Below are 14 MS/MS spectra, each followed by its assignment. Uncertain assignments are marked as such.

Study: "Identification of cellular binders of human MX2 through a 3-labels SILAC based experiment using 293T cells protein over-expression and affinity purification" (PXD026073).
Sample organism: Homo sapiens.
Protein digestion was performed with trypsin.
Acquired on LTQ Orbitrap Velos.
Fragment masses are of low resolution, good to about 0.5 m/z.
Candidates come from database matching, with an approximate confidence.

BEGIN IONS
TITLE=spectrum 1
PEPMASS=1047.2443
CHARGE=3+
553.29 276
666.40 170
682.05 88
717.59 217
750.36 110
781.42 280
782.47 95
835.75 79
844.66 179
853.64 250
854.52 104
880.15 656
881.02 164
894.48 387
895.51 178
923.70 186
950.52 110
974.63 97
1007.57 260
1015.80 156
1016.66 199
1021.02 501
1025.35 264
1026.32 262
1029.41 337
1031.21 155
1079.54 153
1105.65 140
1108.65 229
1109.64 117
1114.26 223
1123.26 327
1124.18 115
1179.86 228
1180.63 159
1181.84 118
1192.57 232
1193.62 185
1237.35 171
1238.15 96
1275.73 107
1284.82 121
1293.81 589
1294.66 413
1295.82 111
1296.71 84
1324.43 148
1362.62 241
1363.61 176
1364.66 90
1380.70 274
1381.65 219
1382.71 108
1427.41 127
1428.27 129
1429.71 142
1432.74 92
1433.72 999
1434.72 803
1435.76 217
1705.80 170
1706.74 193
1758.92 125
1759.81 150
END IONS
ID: no peptide assigned

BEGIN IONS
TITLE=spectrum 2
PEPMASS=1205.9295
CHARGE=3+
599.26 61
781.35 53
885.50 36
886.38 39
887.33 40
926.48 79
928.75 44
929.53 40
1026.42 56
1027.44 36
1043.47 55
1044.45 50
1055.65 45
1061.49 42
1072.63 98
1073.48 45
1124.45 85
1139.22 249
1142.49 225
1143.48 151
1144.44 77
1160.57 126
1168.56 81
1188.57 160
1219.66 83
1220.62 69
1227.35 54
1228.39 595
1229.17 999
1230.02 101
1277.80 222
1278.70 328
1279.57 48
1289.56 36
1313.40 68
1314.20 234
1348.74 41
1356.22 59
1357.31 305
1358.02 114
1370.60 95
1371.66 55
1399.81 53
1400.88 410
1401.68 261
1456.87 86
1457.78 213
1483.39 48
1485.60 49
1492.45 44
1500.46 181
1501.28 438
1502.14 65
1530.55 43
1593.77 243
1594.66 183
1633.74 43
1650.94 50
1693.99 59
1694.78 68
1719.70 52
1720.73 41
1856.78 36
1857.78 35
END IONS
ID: QTSLWSLSSAVPSQSSIHSFDSDLESLC(+57.02)NALLK(+8.01)
Estimated probability: 0.99
Annotated peaks: b5-NH3+ = 599.26, b8-H2O+ = 885.50, b8-NH3+ = 886.38, y8+ = 926.48, b10-H2O+ = 1043.47, y9+ = 1055.65, b10+ = 1061.49, y19++ = 1072.63, b11-H2O+ = 1142.49, b11-H2O+ M+1 = 1143.48, b11+ = 1160.57, y10+ = 1168.56, y22-H2O++ = 1219.66, y22++ = 1228.39, y25++ = 1357.31, y12+ = 1370.60, y12+ M+1 = 1371.66, y26++ = 1400.88, y13+ = 1485.60, y28++ = 1500.46, y29++ = 1593.77, y31++ = 1693.99, y15+ = 1719.70, y15+ M+1 = 1720.73, y16+ = 1856.78, y16+ M+1 = 1857.78

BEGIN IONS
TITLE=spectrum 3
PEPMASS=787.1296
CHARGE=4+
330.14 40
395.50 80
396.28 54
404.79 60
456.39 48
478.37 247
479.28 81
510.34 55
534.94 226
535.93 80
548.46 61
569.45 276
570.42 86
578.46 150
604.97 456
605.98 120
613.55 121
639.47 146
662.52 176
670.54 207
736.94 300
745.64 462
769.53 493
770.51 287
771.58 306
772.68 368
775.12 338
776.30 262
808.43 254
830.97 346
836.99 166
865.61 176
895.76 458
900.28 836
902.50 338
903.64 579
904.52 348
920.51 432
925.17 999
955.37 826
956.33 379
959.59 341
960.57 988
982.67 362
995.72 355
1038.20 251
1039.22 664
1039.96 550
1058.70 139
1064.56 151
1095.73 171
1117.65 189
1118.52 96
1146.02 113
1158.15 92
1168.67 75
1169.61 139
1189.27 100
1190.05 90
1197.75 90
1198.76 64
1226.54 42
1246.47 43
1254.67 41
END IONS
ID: HNQVESIFLSAIDM(+15.99)YGHQFC(+57.02)IENLQK(+8.01)
Estimated probability: 0.99
Annotated peaks: b7++ = 404.79, b8++ = 478.37, y4+ = 510.34, b9++ = 534.94, b10++ = 578.46, y5+ = 639.47, b12++ = 670.54, b19+++ = 745.64, b7+ = 808.43, b8+ or b24+++ = 955.37, y15++ = 960.57, y16++ = 995.72, y17++ = 1039.96, b19++ = 1117.65, y19++ or y9-H2O+ = 1169.61, b20++ = 1197.75, b11+ = 1226.54

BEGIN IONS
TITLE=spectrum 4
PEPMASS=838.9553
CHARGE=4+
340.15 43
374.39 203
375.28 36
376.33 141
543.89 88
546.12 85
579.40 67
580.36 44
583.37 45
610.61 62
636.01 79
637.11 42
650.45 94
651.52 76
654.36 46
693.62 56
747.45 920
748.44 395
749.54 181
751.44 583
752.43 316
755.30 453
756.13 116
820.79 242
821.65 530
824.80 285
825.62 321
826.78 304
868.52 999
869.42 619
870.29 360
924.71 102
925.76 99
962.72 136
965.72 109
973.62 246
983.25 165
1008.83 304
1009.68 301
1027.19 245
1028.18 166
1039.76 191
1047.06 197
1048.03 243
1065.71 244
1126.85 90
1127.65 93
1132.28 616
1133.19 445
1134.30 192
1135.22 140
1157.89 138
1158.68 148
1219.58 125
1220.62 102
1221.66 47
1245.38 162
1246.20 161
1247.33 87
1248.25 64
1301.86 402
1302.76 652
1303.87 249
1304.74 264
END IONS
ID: not identified

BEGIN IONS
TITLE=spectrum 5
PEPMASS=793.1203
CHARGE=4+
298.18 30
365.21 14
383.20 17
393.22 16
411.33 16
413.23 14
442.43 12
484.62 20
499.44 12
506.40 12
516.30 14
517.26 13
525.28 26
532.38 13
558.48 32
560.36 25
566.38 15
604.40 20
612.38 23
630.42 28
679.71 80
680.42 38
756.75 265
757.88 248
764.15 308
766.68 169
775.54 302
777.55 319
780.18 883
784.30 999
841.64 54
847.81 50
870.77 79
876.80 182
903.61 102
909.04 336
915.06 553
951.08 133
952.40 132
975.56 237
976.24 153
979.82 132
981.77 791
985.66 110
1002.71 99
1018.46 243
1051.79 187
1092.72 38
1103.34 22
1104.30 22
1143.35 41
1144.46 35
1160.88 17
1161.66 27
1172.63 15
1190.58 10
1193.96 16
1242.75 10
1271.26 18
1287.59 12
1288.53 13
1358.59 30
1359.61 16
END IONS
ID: ILLDELSSTK(+100.02)HWASM(+15.99)HVSDHSGFHYR
Estimated probability: 0.25
Annotated peaks: y4-H2O+ = 604.40, y5+ or b6-H2O+ = 679.71, b19+++ or a7+ = 756.75, y6+ or b7-H2O+ = 766.68, b14++ = 841.64, y7+ = 903.61, b15++ = 915.06, y16++ = 985.66, y8+ = 1018.46, y22++ = 1358.59

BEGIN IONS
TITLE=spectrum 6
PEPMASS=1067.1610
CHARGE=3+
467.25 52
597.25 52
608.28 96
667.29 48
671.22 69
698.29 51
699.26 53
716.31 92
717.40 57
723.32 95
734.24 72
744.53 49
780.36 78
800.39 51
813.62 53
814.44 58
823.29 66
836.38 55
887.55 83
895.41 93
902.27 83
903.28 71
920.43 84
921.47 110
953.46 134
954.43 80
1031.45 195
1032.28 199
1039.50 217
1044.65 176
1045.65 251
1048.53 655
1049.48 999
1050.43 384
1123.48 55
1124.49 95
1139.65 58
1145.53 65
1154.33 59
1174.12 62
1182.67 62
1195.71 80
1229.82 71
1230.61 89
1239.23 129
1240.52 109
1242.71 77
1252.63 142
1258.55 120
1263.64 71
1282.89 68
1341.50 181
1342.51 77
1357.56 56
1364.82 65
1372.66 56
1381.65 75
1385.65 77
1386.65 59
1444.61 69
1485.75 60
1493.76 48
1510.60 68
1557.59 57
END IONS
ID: STFFNVLTNSQASAENFPFC(+57.02)TIDPNESR(+6.02)
Estimated probability: 0.90
Annotated peaks: b5+ = 597.25, y5+ = 608.28, y11++ = 671.22, y6+ = 723.32, y7+ = 836.38, y15++ = 902.27, y8-NH3+ = 920.43, y20++ = 1145.53, b21++ = 1182.67, b22++ = 1239.23, y22++ = 1252.63, y11+ = 1341.50, y11+ M+1 = 1342.51

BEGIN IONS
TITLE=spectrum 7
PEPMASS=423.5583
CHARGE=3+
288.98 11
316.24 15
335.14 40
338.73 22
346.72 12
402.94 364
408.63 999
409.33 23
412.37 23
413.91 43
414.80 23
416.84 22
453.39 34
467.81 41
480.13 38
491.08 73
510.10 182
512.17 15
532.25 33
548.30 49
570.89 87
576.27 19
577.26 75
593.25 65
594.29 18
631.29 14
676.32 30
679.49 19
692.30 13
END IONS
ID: KGYMIVK(+114.04)C(+57.02)R
Estimated probability: 0.40
Annotated peaks: y2+ = 335.14, y4++ = 338.73, b7++ = 467.81, b4+ = 480.13, y8++ = 570.89, y3+ = 577.26, b5+ = 593.25, b5+ M+1 = 594.29, y4+ = 676.32, b6+ = 692.30

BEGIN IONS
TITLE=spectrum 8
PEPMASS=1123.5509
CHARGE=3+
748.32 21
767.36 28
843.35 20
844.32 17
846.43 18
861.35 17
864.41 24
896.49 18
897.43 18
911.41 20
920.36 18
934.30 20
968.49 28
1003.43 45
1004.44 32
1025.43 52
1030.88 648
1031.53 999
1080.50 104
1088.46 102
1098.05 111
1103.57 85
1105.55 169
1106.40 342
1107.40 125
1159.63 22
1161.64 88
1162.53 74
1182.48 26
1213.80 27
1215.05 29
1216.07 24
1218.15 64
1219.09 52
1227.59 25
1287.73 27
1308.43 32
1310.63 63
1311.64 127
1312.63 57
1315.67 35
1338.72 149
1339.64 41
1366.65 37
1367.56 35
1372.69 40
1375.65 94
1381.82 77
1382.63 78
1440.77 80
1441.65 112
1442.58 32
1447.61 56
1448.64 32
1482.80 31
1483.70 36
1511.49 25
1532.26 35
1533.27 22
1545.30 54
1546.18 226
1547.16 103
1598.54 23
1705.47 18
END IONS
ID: FMPIMQWLYFDALEC(+57.02)LPEDK(+4.03)EVLTEDK(+4.03)
Estimated probability: 0.90
Annotated peaks: b6+ = 748.32, y25+++ = 1030.88, y18++ = 1080.50, y19++ = 1161.64, y10+ = 1213.80, y20++ = 1218.15, y11+ = 1310.63, y21++ = 1311.64, y22++ = 1375.65, y23++ = 1440.77, y25++ = 1546.18

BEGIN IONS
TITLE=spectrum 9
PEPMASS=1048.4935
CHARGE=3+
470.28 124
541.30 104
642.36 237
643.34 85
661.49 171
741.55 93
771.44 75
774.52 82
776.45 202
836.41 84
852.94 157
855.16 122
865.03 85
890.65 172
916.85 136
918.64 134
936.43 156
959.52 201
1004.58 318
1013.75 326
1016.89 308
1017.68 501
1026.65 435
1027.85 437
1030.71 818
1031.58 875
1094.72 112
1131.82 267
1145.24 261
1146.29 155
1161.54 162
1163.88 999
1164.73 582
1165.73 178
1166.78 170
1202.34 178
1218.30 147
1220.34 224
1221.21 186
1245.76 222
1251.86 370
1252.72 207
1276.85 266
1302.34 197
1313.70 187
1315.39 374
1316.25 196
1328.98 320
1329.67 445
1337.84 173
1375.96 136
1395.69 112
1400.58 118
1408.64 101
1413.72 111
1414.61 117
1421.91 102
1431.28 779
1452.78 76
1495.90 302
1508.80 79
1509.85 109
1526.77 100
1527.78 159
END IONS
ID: AVTNEPEEEELATLSEEEIAM(+15.99)AVTAWEK(+8.01)
Estimated probability: 0.90
Annotated peaks: y3+ = 470.28, y4+ = 541.30, y5+ = 642.36, y5+ M+1 = 643.34, y6+ or b7+ = 741.55, y16++ = 916.85, b17++ = 936.43, y8+ = 959.52, y9+ = 1030.71, y21++ or b22++ = 1202.34, b23++ = 1251.86, b24++ = 1302.34, y23++ = 1315.39, b25-H2O++ = 1328.98, b25++ = 1337.84, b13-H2O+ = 1395.69, b13+ = 1413.72, b13+ M+1 = 1414.61, b26-H2O++ = 1421.91, b14-H2O+ = 1508.80, b14+ = 1526.77

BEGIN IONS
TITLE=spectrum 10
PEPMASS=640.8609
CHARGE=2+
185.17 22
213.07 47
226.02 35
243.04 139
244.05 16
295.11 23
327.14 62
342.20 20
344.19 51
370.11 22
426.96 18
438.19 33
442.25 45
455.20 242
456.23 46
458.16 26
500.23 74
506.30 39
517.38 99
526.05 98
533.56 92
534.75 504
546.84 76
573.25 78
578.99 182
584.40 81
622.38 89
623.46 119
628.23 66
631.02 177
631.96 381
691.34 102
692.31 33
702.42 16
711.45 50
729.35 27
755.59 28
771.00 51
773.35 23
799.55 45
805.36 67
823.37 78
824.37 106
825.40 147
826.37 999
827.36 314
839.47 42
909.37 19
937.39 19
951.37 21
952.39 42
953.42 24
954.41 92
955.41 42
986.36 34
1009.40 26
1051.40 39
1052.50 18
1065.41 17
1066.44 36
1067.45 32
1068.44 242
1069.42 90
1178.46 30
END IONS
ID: IVNQPSSLFGSK(+4.03)
Estimated probability: 0.99
Annotated peaks: a2+ = 185.17, b2+ = 213.07, y3+ = 295.11, b3+ = 327.14, b4-NH3+ = 438.19, y4+ = 442.25, b4+ = 455.20, b4+ M+1 = 456.23, y10++ = 534.75, y11++ = 584.40, b6-NH3+ = 622.38, precursor-H2O++ = 631.96, y7-H2O+ = 711.45, y7+ = 729.35, y8+ = 826.37, y8+ M+1 = 827.36, b8+ = 839.47, y9-NH3+ = 937.39, y9+ = 954.41, y9+ M+1 = 955.41, b9+ = 986.36, y10-NH3+ = 1051.40, y10-NH3+ M+1 = 1052.50, y10+ = 1068.44, y10+ M+1 = 1069.42

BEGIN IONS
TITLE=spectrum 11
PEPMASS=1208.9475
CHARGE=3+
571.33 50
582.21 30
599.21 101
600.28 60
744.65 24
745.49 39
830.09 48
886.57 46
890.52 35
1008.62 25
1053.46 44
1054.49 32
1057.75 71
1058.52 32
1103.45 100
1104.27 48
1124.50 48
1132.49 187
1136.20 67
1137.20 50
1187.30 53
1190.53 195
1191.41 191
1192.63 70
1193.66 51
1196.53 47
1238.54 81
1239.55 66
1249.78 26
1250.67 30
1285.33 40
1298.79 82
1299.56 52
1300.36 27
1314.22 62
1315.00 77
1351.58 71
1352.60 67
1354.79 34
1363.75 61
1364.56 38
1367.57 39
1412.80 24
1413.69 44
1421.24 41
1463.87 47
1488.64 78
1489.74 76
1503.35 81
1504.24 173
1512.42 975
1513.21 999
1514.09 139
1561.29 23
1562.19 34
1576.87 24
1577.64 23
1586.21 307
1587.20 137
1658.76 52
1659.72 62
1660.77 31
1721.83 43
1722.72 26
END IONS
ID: unknown

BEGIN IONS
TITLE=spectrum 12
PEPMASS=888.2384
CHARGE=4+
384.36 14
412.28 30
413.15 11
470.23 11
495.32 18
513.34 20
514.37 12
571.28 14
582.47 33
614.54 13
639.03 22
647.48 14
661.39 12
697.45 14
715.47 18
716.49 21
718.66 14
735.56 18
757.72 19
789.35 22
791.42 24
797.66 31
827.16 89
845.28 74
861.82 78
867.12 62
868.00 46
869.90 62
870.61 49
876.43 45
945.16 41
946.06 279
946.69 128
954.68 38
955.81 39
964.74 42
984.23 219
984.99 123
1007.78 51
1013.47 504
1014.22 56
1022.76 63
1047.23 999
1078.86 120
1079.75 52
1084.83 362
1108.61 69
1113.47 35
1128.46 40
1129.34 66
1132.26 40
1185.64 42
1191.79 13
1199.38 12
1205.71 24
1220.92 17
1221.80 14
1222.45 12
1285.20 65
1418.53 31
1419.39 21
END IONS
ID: GVAALTSDPAVQAIVLDTASDVLDK(+8.01)ASSLIEEAK(+8.01)K(+8.01)
Estimated probability: 0.90
Annotated peaks: b5+ = 412.28, b5+ M+1 = 413.15, y6-NH3+ = 716.49, y27+++ = 946.06, y28+++ = 984.23, y29+++ = 1013.47, y19++ = 1022.76, y30+++ = 1047.23, y20++ or y31-H2O+++ = 1078.86, y31+++ = 1084.83, y27++ = 1418.53

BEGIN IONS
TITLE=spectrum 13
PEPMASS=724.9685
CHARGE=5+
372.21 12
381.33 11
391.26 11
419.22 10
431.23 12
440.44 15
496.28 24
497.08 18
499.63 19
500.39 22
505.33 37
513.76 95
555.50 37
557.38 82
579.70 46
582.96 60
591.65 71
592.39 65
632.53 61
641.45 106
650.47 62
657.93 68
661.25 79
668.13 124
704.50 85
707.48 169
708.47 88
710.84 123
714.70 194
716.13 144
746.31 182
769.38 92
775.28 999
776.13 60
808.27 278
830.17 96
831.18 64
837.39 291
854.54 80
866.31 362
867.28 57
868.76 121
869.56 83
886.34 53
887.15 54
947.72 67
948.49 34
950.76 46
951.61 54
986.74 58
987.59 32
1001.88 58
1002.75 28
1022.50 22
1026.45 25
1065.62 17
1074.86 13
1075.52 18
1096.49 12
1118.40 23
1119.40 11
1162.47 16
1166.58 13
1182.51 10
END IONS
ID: unassigned

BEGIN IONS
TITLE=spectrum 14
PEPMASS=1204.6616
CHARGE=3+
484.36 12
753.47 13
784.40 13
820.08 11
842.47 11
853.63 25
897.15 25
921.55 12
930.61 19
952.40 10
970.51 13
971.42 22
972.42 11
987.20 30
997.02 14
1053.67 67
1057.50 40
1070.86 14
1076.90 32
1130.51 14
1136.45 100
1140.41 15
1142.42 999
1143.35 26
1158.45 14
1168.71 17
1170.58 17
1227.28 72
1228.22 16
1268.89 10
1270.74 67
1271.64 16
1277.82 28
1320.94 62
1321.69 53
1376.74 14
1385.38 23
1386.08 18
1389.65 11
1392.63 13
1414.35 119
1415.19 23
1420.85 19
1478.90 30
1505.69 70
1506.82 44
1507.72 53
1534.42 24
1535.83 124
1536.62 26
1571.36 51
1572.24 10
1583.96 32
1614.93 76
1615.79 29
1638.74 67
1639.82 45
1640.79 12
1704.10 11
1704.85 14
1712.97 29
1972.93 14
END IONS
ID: DRGSGLLGSQPQPVIPASVIPEELISQAQVVLQGK via the M+1 peak
Estimated probability: 0.90
Annotated peaks: b10+ = 971.42, b10+ M+1 = 972.42, b20++ = 987.20, y20++ = 1053.67, y10+ = 1057.50, b25++ = 1277.82, b15+ = 1505.69, b15+ M+1 = 1506.82, b30++ = 1534.42, b31++ = 1583.96, y15+ = 1638.74, y15+ M+1 = 1639.82